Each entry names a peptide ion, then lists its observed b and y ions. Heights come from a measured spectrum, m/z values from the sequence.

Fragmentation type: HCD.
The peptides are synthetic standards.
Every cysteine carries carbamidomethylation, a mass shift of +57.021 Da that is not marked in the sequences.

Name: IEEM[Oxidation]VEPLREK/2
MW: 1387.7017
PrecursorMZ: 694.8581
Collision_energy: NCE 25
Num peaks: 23
147.113 6 y1
243.134 30 b2
276.155 7 y2
372.177 15 b3
432.257 9 y3
509.273 14 y8 2+
519.212 19 b4
545.341 2 y4
557.284 2 b9 2+
573.795 100 y9 2+
618.280 16 b5
621.805 3 b10 2+
638.316 41 y10 2+
642.393 87 y5
747.323 19 b6
771.436 50 y6
870.504 28 y7
957.460 3 b8
1017.540 11 y8
1113.561 6 b9
1146.582 17 y9
1242.604 5 b10
1275.625 2 y10

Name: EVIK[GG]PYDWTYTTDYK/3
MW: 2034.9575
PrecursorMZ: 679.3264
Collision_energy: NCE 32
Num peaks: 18
147.113 33 y1
229.118 54 b2
310.176 71 y2
342.202 7 b3
425.203 17 y3
526.251 37 y4
584.340 10 b4
627.298 71 y5
726.820 11 y11 2+
790.362 100 y6
844.456 7 b6
847.888 15 y12 2+
891.409 70 y7
959.483 6 b7
1077.489 22 y8
1192.516 22 y9
1355.579 6 y10
1452.632 28 y11

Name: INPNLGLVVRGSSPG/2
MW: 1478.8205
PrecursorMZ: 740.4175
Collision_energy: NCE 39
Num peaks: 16
173.092 56 y2
228.134 27 b2
260.124 8 y3
325.187 23 b3
439.230 4 b4
560.279 12 y6
609.336 2 b6
626.854 1 y13 2+
659.347 27 y7
758.416 41 y8
871.500 22 y9
928.521 100 y10
1041.605 39 y11
1155.648 27 y12
1252.701 35 y13
1366.744 2 y14

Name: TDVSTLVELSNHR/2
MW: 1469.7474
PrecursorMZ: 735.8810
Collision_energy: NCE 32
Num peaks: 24
175.119 16 y1
217.082 47 b2
312.178 7 y2
316.150 26 b3
403.182 8 b4
426.221 10 y3
427.728 3 y7 2+
484.270 4 y8 2+
504.230 6 b5
513.253 29 y4
534.793 6 y9 2+
578.309 10 y10 2+
617.314 9 b6
626.337 37 y5
627.844 8 y11 2+
685.357 2 y12 2+
716.383 3 b7
755.379 86 y6
845.425 2 b8
854.448 100 y7
967.532 45 y8
1068.580 31 y9
1155.612 45 y10
1254.680 6 y11

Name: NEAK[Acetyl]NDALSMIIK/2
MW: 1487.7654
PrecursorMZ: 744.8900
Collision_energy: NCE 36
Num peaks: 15
147.113 43 y1
244.093 100 b2
260.197 46 y2
315.130 38 b3
373.281 25 y3
485.235 10 b4
504.321 25 y4
591.353 45 y5
704.438 21 y6
775.475 29 y7
785.342 3 b7
890.502 31 y8
1004.544 67 y9
1174.650 25 y10
1245.687 23 y11

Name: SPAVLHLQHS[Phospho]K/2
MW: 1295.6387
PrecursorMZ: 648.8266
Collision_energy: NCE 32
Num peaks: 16
147.113 6 y1
185.092 28 b2
256.129 100 b3
314.111 6 y2
355.198 50 b4
468.282 17 b5
492.275 11 b9 2+
605.341 15 b6
692.313 9 y5
718.425 14 b7
829.372 15 y6
846.483 21 b8
942.456 15 y7
983.542 11 b9
1041.524 5 y8
1112.561 7 y9